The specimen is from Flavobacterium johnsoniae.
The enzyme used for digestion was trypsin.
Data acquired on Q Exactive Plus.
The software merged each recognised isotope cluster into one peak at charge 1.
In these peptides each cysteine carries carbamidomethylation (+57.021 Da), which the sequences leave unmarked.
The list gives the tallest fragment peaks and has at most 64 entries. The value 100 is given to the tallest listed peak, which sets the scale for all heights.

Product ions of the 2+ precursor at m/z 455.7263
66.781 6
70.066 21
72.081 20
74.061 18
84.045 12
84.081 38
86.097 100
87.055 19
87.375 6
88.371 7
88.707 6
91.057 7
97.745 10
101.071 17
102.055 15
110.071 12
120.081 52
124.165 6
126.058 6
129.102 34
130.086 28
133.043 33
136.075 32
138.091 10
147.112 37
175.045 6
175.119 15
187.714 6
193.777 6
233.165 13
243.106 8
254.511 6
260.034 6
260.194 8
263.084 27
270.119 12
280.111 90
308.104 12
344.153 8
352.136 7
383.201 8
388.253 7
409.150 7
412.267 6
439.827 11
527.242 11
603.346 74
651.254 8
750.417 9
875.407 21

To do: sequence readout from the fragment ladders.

In neutral form, the 2+ precursor at m/z 455.7263 has a mass of 909.438 Da.

y series, read from the C-terminus, starting from water plus a proton (19.018):
y1 147.112: +128.094 = K
y2 260.194: +113.082 = L/I
y3 388.253: +128.059 = Q
y5 603.346: +215.093 = perhaps N + T, or Q + S (order unknown)
y6 750.417: +147.071 = F
Mass difference, last y ion to MH+: 160.03 = C(+57.02)

The b ladder begins at 1.007 (a proton) and is read from the N-terminus:
b2 308.104: +307.097 = perhaps C(+57.02) + F (order unknown)
b3 409.150: +101.046 = T
b5 651.254: +242.104 = perhaps N + Q (order unknown)
From the end of the b ladder to the whole peptide (MH+, less water): 241.18 = perhaps K + L/I (order unknown)

Joining the ladders at b 409.150 and y 388.253: 114.05 = N

CFTNQIK is the matched peptide, and its calculated mass is 909.438 Da. The mass differences alone cannot distinguish L from I.

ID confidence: 0.99
Peak labels: 74.061 [immonium T], 84.045 [immonium Q-NH3], 84.081 [immonium K-NH3], 86.097 [immonium L/I], 87.055 [immonium N], 101.071 [immonium Q], 120.081 [immonium F], 129.102 [y1-H2O], 130.086 [y1-NH3], 133.043 [a1], 147.112 [y1], 243.106 [internal NQ], 260.194 [y2], 280.111 [a2], 308.104 [b2], 344.153 [internal TNQ], 388.253 [y3], 409.150 [b3], 603.346 [y5], 651.254 [b5], 750.417 [y6]